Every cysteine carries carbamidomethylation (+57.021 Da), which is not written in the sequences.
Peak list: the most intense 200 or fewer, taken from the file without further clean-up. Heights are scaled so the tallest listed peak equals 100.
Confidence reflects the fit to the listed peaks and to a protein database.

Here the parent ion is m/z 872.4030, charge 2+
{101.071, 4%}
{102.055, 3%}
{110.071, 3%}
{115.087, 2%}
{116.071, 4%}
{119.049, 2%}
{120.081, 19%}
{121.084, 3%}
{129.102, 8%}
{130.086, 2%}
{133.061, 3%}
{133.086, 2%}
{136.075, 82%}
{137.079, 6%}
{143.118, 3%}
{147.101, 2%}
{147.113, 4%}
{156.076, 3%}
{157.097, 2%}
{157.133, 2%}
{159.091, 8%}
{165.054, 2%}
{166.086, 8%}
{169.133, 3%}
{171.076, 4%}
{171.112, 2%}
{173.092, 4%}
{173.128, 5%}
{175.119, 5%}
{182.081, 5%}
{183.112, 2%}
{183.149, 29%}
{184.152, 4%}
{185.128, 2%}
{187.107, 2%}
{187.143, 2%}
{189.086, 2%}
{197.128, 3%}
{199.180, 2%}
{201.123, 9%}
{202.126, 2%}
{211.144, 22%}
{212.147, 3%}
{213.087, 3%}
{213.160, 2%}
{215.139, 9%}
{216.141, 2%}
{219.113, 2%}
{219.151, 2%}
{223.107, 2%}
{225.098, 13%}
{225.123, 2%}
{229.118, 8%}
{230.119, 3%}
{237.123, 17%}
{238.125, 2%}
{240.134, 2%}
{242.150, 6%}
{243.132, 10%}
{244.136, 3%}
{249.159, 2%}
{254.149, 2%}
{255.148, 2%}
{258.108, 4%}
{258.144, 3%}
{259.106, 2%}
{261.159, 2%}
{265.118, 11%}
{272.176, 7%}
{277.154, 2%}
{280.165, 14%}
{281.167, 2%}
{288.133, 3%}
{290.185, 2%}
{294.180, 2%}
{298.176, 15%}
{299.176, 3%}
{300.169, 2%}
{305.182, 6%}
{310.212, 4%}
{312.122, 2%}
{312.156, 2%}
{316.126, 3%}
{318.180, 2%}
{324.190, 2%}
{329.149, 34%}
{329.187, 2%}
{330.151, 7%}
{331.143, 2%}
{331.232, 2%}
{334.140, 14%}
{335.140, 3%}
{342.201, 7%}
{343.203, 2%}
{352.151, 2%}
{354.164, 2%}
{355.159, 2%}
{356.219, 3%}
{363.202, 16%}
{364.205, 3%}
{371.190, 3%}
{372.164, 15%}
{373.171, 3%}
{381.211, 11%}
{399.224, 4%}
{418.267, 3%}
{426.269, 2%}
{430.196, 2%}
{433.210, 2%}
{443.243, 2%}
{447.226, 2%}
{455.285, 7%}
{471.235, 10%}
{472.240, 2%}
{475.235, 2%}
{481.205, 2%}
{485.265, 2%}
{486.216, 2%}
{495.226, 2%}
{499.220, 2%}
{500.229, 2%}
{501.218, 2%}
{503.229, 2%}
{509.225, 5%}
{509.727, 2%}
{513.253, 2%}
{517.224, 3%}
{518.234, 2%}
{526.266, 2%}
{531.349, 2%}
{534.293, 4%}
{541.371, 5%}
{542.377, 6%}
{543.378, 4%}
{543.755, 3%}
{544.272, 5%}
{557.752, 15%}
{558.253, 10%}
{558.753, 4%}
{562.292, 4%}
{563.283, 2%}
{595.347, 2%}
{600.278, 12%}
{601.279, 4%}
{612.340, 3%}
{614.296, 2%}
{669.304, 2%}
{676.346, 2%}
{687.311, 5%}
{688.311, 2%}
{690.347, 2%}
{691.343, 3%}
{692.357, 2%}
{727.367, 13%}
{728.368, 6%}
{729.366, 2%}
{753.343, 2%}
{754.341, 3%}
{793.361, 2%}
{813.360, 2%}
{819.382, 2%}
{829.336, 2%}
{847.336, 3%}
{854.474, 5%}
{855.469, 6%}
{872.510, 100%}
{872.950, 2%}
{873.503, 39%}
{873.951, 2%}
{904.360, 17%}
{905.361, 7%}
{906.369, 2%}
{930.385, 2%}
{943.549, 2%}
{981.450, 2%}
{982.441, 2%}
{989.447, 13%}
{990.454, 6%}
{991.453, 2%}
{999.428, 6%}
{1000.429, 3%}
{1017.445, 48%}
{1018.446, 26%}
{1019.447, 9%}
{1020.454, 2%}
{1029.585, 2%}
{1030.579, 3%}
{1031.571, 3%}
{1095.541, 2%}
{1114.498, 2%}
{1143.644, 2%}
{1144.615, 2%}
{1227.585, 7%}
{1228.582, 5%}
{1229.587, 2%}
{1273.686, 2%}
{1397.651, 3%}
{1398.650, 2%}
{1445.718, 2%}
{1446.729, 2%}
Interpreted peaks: y1 (166.086); y2 (329.149); y3 (430.196); y4 (517.224); y6 (727.367); b2 (225.098); b3 (372.164); b4 (471.235); b5 (600.278); b6 (687.311); b7 (847.336); b8 (904.360); b9 (1017.445); b9^2 (509.225); b10 (1114.498); b10^2 (557.752); b11 (1227.585); b11^2 (614.296); y4-H2O (499.220); b6-H2O (669.304); b7-H2O (829.336); b9-H2O (999.428); b13-H2O (1397.651); a4 (443.243); a9 (989.447); internal GL-CO (143.118); internal ST-H2O (171.076); internal GL (171.112); internal IS-CO (173.128); internal IS-H2O (183.112); internal LP-CO (183.149); internal ST (189.086); internal IS (201.123); internal LP (211.144); internal VE (229.118); internal TY-CO (237.123); internal TY (265.118); internal PIS-H2O (280.165); internal PIS (298.176); internal CGL (331.143); internal STY-H2O (334.140); internal STY (352.151); internal PIST (399.224); imm E (102.055); imm H (110.071); imm F (120.081); imm Y (136.075); imm F iso1 (121.084); imm Y iso1 (137.079); internal LP-CO iso1 (184.152); internal IS iso1 (202.126); internal LP iso1 (212.147); internal VE iso1 (230.119); internal TY-CO iso1 (238.125); internal PIS-H2O iso1 (281.167); internal PIS iso1 (299.176); y2 iso1 (330.151); internal STY-H2O iso1 (335.140); b4 iso1 (472.240); b9^2 iso1 (509.727); b10^2 iso1 (558.253); b10^2 iso2 (558.753); b5 iso1 (601.279); b6 iso1 (688.311); y6 iso1 (728.368); y6 iso2 (729.366); b8 iso1 (905.361); b8 iso2 (906.369); a9 iso1 (990.454); a9 iso2 (991.453); b9-H2O iso1 (1000.429); b9 iso1 (1018.446); b9 iso2 (1019.447); b9 iso3 (1020.454); b11 iso1 (1228.582); b11 iso2 (1229.587); b13-H2O iso1 (1398.650)
Proposed peptide: SHFVESCGLPISTYF
Reliability: very high, 99%
Runners-up: nothing close
Mods: only the fixed ones
Monoisotopic mass: 1742.7974 Da
Error: -3.4 ppm
Explained intensity: 56%
Bonds covered: 13 of 14
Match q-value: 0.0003
Observed mass: 1742.791 Da
Termini: one end was not made by the enzyme
Stretches of unproven order: S1-H2

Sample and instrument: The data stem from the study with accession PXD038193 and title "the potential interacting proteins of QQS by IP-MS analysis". Sample source (organism): Arabidopsis thaliana. The study looks for proteins that interact with QQS in Arabidopsis anthers at flower stages 12-15. Anthers from plants overexpressing tagged QQS (35S:QQS-Flag or 35S:QQS-GFP) and from wild type were immunoprecipitated with anti-FLAG or anti-GFP and analysed by MS. Wild type serves as the background control for each tag. Sample details: material: anthers; time: flower stage 12-15; genotype: wild type; extract: anti-FLAG immunoprecipitation. enzyme=trypsin. Spectra from LTQ, fragmentation method HCD.